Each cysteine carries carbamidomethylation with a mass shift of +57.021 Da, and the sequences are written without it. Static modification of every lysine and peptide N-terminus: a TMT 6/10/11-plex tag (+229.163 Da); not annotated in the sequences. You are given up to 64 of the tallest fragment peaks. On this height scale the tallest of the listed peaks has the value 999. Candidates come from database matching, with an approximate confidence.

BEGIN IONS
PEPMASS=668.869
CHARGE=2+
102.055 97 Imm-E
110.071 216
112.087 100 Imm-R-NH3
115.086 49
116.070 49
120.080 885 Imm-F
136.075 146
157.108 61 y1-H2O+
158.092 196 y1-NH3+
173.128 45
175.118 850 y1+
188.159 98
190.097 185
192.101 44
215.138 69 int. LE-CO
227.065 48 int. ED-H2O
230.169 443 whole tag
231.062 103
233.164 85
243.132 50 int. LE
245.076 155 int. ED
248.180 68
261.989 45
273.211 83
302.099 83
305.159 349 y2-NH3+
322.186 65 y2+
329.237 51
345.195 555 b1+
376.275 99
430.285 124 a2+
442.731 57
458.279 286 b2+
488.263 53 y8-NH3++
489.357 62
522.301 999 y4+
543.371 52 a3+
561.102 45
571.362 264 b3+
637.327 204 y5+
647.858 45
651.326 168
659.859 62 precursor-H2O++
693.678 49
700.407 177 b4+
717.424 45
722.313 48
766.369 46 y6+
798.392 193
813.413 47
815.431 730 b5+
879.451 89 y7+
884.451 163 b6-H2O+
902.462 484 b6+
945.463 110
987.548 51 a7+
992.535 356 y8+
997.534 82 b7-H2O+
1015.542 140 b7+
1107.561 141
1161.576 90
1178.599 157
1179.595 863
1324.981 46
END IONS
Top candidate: DLLEDSIFR
Assignment confidence: 99%
Modifications: only the fixed ones; Cleavages seen: 8 of 8; Order not shown by the fragments: none

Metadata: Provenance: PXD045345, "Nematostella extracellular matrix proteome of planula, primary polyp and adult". Organism: Nematostella vectensis. Conditions of this sample: material: decellularized mesoglea (extracellular matrix). Protein digestion was performed with trypsin. For these measurements the instrument was Q Exactive.